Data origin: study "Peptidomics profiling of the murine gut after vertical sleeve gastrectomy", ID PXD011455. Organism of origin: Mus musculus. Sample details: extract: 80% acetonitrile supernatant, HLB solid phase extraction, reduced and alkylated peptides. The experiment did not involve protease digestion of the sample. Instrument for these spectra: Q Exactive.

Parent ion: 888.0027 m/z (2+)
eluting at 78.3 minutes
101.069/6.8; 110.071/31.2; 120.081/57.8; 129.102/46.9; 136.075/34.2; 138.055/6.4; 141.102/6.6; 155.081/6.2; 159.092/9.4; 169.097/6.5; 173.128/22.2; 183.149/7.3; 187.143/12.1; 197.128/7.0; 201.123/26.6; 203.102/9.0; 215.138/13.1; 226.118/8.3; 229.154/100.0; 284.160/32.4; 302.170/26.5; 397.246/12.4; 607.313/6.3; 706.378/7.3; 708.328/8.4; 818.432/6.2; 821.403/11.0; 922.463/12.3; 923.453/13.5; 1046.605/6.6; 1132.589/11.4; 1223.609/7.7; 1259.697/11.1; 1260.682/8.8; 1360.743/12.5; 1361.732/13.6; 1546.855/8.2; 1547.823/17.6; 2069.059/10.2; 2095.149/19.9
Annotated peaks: 229.154 y2, 1259.697 y11, 1360.743 y12, 201.123 b2, 302.170 b3, 1546.855 b14, 284.160 b3-H2O, 397.246 b4-H2O, 173.128 a2, 187.143 int. LT-CO, 197.128 int. LT-H2O, 215.138 int. LT, 110.071 immonium H
Candidate: SLTLTDVENLHLPLPL (90%)
Elemental formula: C81H135N19O25
Monoisotopic mass: 1773.9877 Da
Bonds covered: 5 of 15
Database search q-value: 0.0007
Source protein: Beta-casein (CSN2, P02666)
Position in protein: 139-154
Precursor neutral mass: 1773.991 Da
Residues the ladder does not order: S1-L2, D6-L14, P15-L16